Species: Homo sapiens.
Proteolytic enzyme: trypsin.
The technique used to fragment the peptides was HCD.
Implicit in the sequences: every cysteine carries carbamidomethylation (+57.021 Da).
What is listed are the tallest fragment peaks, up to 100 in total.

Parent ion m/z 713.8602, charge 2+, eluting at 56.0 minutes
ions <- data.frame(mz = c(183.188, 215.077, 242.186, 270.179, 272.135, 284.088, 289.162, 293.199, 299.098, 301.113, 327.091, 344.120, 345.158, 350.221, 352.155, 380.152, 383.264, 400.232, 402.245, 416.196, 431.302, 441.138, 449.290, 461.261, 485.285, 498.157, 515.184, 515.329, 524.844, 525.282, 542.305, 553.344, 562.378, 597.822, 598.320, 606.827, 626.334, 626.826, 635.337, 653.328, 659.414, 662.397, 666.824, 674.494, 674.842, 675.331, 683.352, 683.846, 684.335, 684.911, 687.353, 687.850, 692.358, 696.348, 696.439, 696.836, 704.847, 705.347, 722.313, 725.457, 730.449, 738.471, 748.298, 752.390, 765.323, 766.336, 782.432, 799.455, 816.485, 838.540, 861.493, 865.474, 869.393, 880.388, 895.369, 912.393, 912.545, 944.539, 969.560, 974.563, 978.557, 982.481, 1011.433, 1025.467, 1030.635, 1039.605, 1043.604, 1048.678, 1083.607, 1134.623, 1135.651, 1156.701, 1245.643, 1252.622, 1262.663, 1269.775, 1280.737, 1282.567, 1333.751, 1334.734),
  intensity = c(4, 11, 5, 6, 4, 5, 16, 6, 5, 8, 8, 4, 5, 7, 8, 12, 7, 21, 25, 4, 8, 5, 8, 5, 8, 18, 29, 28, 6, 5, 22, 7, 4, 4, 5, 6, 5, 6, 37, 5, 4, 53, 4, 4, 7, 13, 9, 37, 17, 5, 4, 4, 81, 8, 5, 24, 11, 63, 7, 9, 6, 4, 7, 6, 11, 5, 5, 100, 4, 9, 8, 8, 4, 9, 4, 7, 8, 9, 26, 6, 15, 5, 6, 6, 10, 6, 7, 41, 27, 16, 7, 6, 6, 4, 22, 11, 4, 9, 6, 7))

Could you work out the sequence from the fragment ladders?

The precursor has m/z 713.8602 and charge 2+, which gives a neutral mass of 1425.706 Da.

Take water plus a proton (19.018) as the start and read the y series from the C-terminus:
y2 289.162: +270.144 = possibly N + R (order not shown)
y3 402.245: +113.083 = L/I
y4 515.329: +113.084 = L/I
y5 662.397: +147.068 = F
y6 799.455: +137.058 = H
y7 912.545: +113.090 = L/I
y8 969.560: +57.015 = G
y9 1083.607: +114.047 = N
From the final y ion to the full peptide (MH+): 343.11 = a gap, not read here

Start at 1.007 (a proton) and follow the b series from the N-terminus:
b? 215.077: +214.070 = a gap, not read here
b? 344.120: +129.043 = E
b? 515.184: +171.064 = possibly G + N (order not shown)
b? 765.323: +250.139 = possibly H + L/I (order not shown)
b? 912.393: +147.070 = F

Sequence with mass gaps: [214.070]ENGLHFLL[270.144]. Leu and Ile weigh the same, so both are written L.

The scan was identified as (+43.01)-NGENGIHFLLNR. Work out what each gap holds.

214.070 = (+43.01)-NG (calculated 214.070)
270.144 = NR (calculated 270.144)
Its calculated mass is 1425.711 Da, and the precursor gives 1425.706.

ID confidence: high, 99%
Annotation:
215.077 b2
272.135 y2-NH3
289.162 y2
301.113 internal GEN
327.091 b3-NH3
344.120 b3
400.232 y6++
402.245 y3
441.138 b4-NH3
485.285 y8++
498.157 b5-NH3
515.184 b5
515.329 y4
542.305 y9++
597.822 y10-H2O++
598.320 y10-H2O++ isotope
606.827 y10++
626.334 y11-H2O++
626.826 y11-NH3++
635.337 y11++
662.397 y5
705.347 precursor-NH3++
748.298 b7-NH3
765.323 b7
782.432 y6-NH3
799.455 y6
895.369 b8-NH3
912.393 b8
912.545 y7
969.560 y8
1083.607 y9